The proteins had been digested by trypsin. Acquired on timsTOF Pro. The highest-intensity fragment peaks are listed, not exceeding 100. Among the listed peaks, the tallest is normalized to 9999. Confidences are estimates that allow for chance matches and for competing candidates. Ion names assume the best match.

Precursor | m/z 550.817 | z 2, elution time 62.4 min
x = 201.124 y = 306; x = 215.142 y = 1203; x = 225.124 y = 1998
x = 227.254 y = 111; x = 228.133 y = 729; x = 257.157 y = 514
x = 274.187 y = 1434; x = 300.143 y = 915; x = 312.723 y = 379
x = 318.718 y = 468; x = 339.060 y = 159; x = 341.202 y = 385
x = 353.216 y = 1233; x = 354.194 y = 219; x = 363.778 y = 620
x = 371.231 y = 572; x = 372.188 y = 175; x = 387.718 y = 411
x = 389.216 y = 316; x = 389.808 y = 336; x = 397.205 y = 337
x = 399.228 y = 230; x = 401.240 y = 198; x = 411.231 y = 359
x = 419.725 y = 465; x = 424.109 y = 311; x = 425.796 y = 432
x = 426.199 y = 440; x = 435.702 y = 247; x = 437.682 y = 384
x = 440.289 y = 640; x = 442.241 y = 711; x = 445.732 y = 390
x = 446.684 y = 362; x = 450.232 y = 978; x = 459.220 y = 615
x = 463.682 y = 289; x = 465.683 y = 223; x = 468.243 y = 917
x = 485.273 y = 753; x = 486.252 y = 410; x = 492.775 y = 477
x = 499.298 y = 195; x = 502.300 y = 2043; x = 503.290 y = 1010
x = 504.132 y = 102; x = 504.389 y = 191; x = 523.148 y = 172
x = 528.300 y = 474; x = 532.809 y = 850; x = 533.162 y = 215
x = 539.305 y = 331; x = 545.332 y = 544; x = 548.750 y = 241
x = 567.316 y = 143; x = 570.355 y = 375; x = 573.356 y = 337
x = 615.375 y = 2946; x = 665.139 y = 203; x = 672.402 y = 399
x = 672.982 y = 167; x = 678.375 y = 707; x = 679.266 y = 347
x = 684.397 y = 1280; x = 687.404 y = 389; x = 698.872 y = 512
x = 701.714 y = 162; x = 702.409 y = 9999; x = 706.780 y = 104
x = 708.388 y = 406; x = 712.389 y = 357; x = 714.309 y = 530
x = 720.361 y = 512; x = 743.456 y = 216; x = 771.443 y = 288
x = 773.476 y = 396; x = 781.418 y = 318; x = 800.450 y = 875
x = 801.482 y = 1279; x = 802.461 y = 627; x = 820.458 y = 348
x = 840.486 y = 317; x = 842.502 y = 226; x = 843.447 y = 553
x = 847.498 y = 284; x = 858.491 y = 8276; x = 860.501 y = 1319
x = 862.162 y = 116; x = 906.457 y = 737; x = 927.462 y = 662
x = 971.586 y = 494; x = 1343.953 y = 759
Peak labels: [(201.12, "internal SI"), (215.14, "a2"), (225.12, "b2-H2O"), (257.16, "y2-NH3"), (274.19, "y2"), (371.23, "a4"), (372.19, "y3-NH3"), (389.22, "y3"), (399.23, "b4"), (401.24, "y7(2+)"), (468.24, "b5-H2O"), (485.27, "y4-NH3"), (486.25, "b5"), (502.30, "y4"), (615.38, "y5"), (684.40, "y6-H2O"), (702.41, "y6"), (801.48, "y7"), (840.49, "y8-H2O"), (858.49, "y8"), (971.59, "y9")]
Suggested sequence: ELGVSIIDVR [99%]
PTMs: none | Monoisotopic mass: 1099.6237 Da | Backbone bonds with an ion: 8 of 9 | Measured neutral mass: 1099.619 Da